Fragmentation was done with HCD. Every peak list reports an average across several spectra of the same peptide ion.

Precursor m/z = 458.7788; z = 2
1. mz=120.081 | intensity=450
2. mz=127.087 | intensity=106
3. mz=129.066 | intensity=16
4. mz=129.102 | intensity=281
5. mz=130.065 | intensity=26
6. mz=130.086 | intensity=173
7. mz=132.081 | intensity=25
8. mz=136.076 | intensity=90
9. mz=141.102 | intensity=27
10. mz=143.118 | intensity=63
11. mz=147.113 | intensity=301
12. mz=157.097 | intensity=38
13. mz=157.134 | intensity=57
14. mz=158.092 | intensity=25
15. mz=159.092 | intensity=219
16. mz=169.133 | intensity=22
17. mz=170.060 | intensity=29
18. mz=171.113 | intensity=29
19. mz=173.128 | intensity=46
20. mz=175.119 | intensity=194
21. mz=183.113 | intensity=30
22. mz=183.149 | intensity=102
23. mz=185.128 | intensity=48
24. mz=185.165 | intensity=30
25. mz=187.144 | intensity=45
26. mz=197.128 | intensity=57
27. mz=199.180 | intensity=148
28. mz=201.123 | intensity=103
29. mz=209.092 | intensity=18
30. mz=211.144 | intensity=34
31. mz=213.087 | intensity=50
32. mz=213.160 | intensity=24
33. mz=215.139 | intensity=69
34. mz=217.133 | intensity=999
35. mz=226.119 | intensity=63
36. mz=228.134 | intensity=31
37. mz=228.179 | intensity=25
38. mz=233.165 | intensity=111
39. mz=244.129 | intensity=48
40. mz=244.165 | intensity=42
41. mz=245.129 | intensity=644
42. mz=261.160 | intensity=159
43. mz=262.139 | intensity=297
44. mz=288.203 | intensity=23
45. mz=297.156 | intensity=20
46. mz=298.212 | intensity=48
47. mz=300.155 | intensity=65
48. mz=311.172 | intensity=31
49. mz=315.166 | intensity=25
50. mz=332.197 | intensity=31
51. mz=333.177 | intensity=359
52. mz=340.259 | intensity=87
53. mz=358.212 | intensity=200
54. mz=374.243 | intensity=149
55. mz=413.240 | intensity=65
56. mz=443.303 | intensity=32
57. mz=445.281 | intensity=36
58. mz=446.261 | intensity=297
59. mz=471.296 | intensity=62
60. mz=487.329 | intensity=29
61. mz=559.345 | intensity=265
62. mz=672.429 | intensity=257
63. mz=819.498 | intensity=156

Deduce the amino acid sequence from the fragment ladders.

The 2+ precursor at m/z 458.7788 corresponds to a neutral mass of 915.543 Da.

y series from the C-terminal end, starting value H2O + H+ (19.018):
y1 147.113: +128.095 = K
y2 262.139: +115.026 = D
y3 333.177: +71.038 = A
y4 446.261: +113.084 = L/I
y5 559.345: +113.084 = L/I
y6 672.429: +113.084 = L/I
y7 819.498: +147.069 = F
Step from the last y ion to MH+: 97.05 = P

b ions in order from the N-terminus, measured from a proton (1.007):
b2 245.129: +244.122 = a gap (could be F + P, or L/I + M, in either order)
b3 358.212: +113.083 = L/I
b4 471.296: +113.084 = L/I

Peptide: PFILLADK | calculated mass: 915.543 Da. The mass differences alone cannot distinguish L from I.

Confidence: 99%
Fragment ions: 120.081 [Imm-F], 129.102 [y1-H2O], 130.086 [y1-NH3], 147.113 [y1], 157.134 [internal-LA-CO], 185.128 [internal-LA], 217.133 [a2], 233.165 [internal-FI-CO], 244.129 [y2-H2O], 245.129 [b2], 261.160 [internal-FI], 262.139 [y2], 298.212 [internal-LLA], 300.155 [internal-LAD], 315.166 [y3-H2O], 333.177 [y3], 340.259 [internal-ILL], 358.212 [b3], 374.243 [internal-FIL], 413.240 [internal-LLAD], 443.303 [a4], 446.261 [y4], 471.296 [b4], 487.329 [internal-FILL], 559.345 [y5], 672.429 [y6], 819.498 [y7]